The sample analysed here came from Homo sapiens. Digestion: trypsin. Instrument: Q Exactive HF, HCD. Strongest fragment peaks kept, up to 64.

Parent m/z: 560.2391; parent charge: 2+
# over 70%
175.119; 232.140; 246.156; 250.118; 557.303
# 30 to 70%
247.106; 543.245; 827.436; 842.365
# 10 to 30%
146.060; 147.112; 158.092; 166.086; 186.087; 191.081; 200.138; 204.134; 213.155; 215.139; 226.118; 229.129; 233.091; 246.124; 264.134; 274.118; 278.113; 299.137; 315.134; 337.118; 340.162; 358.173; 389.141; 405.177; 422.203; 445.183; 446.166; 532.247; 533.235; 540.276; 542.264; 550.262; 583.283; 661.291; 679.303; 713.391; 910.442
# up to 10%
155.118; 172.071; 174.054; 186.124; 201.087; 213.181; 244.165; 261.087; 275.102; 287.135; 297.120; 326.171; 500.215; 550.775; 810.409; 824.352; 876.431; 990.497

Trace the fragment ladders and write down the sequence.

Taking the precursor at m/z 560.2391 with its charge of 2+, we get a neutral mass of 1118.464 Da.

y ladder, starting at 19.018 for water plus a proton, read from the C-terminus:
y1 147.112: +128.094 = K
y2 204.134: +57.022 = G
y? 422.203: +218.069 = perhaps A + M(+15.99), or M + S (order unknown)
y? 550.262: +128.059 = Q
y? 679.303: +129.041 = E
y? 842.365: +163.062 = Y
MH+ minus the last y ion: 277.11 = perhaps N + Y (order unknown)

The steps fix <gap 277.11>YEQ<gap 218.069>GK, where a mass stands for residues that they leave open.

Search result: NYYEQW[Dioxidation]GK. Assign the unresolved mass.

- NY: calculated 277.106, observed 277.11
- W[Dioxidation]: calculated 218.069, observed 218.069
The peptide's calculated mass is 1118.467 Da.

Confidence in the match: 90%
Identified fragments: {"147.112": "y1", "204.134": "y2", "422.203": "y3", "550.262": "y4", "679.303": "y5", "842.365": "y6", "278.113": "b2", "186.124": "y2-H2O", "405.177": "y3-NH3", "532.247": "y4-H2O", "533.235": "y4-NH3", "661.291": "y5-H2O", "824.352": "y6-H2O", "261.087": "b2-NH3", "250.118": "a2"}